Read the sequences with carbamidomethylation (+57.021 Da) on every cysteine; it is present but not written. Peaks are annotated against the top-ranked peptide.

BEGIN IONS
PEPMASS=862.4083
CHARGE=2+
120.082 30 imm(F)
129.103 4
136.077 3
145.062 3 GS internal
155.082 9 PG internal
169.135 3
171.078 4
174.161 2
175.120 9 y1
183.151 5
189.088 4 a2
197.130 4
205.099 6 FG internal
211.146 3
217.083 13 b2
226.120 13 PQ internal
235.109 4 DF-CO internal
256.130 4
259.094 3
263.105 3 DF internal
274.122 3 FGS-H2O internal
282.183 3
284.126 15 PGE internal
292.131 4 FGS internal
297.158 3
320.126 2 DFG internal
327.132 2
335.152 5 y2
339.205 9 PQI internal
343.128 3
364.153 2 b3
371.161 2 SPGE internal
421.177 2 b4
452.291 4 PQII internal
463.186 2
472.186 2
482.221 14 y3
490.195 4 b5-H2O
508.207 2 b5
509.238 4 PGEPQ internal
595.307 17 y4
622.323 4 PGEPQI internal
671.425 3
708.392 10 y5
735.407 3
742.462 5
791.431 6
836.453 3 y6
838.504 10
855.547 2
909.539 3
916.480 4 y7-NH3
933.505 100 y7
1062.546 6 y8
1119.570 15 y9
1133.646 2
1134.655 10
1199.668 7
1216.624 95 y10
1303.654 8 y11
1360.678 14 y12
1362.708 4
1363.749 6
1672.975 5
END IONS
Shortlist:
* TDFGSPGEPQIIFCR | very strong
Molecular formula: C76H114N20O24S
Explained intensity: 79%
Bond coverage: 13 of 14
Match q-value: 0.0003
Stretches of unproven order: T1-D2

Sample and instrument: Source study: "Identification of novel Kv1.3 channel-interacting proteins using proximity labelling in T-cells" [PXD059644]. Organism(s): Homo sapiens. Sample conditions: strain: Jurkat clone E6-1; material: cells; medium: RPMI-1640 with 10% FBS. Proteins were digested with trypsin. Acquired on Q Exactive. Fragment m/z values are singly charged equivalents where a charge could be assigned, and as recorded otherwise.